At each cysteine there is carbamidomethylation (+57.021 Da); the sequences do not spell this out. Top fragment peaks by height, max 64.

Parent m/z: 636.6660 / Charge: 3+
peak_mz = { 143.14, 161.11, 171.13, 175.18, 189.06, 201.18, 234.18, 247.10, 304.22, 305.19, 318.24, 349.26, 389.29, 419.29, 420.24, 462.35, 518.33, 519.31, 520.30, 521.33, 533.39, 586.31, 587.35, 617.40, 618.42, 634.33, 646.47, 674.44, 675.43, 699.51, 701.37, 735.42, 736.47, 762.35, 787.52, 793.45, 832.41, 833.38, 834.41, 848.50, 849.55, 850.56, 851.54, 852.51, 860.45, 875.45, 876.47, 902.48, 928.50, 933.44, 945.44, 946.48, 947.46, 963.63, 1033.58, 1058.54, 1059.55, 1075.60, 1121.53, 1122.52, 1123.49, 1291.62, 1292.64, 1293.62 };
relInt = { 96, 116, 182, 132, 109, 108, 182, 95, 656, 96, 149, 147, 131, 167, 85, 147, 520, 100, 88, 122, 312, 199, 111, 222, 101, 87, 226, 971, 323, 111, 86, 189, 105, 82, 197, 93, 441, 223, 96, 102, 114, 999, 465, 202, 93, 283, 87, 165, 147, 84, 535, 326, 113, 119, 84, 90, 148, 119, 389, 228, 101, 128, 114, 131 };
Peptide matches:
1. DMLKDDNLIGFLAIDSK | 99%
Intensity explained: 38%
Bonds covered: 10 of 16
Source protein: Peptide chain release factor subunit 1 (prf1, A9A1E3)
Position in protein: 142-158
Taxon: Nitrosopumilus maritimus
Precursor neutral mass: 1906.976 Da
Stretches of unproven order: D1-M2, L3-N7, S16-K17
Identified fragments:
175.18  y3 2+
234.18  y2
247.10  b2
349.26  y3
462.35  y4
533.39  y5
586.31  b5-NH3
646.47  y6
701.37  b6-NH3
793.45  y7
832.41  b7
833.38  b7 iso1
850.56  y8
851.54  y8 iso1
928.50  b8-NH3
945.44  b8
946.48  b8 iso1
963.63  y9
1058.54  b9

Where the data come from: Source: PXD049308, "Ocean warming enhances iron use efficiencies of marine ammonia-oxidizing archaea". The sample originates from Nitrosopumilus maritimus SCM1. Conditions of this sample: strain: SCM1; material: whole cells; medium: trace metal clean medium with 1 mM ammonia. Protein digestion was performed with trypsin. The instrument used was Orbitrap Fusion. Expect fragment mass errors of up to 0.5 m/z.